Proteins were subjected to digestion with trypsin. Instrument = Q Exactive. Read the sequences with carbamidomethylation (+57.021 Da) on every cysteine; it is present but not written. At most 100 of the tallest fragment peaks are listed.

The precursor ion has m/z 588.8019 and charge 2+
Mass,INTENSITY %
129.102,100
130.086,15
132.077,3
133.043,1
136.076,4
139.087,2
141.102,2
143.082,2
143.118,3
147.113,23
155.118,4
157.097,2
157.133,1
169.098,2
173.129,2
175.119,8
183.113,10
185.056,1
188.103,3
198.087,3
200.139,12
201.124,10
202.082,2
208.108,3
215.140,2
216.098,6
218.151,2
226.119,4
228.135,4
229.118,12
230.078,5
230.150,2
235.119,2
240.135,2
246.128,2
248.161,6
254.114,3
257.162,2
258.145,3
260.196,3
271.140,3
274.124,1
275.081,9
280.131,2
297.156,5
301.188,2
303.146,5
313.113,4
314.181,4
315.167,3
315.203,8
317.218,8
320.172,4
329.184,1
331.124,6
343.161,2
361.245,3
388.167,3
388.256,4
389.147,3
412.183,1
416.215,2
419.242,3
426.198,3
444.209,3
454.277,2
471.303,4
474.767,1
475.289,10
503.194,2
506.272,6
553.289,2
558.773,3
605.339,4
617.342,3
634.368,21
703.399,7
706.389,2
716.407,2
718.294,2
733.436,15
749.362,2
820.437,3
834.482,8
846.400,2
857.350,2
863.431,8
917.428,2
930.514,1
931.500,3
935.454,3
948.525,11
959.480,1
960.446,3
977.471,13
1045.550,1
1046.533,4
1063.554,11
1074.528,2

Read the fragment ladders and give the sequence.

A neutral mass of 1175.589 Da follows from the precursor at m/z 588.8019 with charge 2+.

y fragments, read from the C-terminus, starting with one water and one proton (19.018):
y1 147.113: +128.095 = K
y2 260.196: +113.083 = L/I
y3 317.218: +57.022 = G
y4 388.256: +71.038 = A
y5 475.289: +87.033 = S
y7 703.399: +228.110 = a gap, perhaps D + L/I, or E + V, or M + P
y8 863.431: +160.032 = C(+57.02)
y9 977.471: +114.040 = N
What remains between the final y ion and the whole peptide (MH+)? 199.13 = a gap, perhaps A + K

b ions: N-terminus first, starting mass one proton (1.007):
b2 200.139: +199.132 = a gap, perhaps A + K
b3 314.181: +114.042 = N

These singly charged ions give only part of the sequence: (199.132 Da)NC(228.110 Da)SAGLK. Any L could be I.

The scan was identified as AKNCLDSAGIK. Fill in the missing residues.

199.132 = AK (calculated 199.132)
228.110 = LD (calculated 228.111)
Whole peptide: calculated 1175.597 Da, measured 1175.589.

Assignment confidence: very likely
Ions assigned:
y1-H2O	129.10
y1	147.11
y1-NH3	130.09
y9	977.47
b2	200.14
y5	475.29
b2-NH3	183.11
y3	317.22
y8	863.43
y7	703.40
internal-DSAG	331.12
internal-SAG	216.10
b3-NH3	297.16
y4	388.26
b3	314.18
y2	260.20
y9-NH3	960.45
internal-SAG-H2O	198.09
internal-CLD	389.15
internal-NCL	388.17
y10^2+	553.29
internal-NCLD	503.19
y8-NH3	846.40
internal-SAGI	329.18
immonium C(cam)	133.04
Further peaks fit a co-eluting peptide: IDNTVYRPAK, charge 2, m/z 588.82; its peaks: y2 218.15, b2 229.12, y3 315.20, b3 343.16, b4 444.21, y4 471.30, y5 634.37, y6 733.44, y7 834.48, y8 948.53, y9 1063.55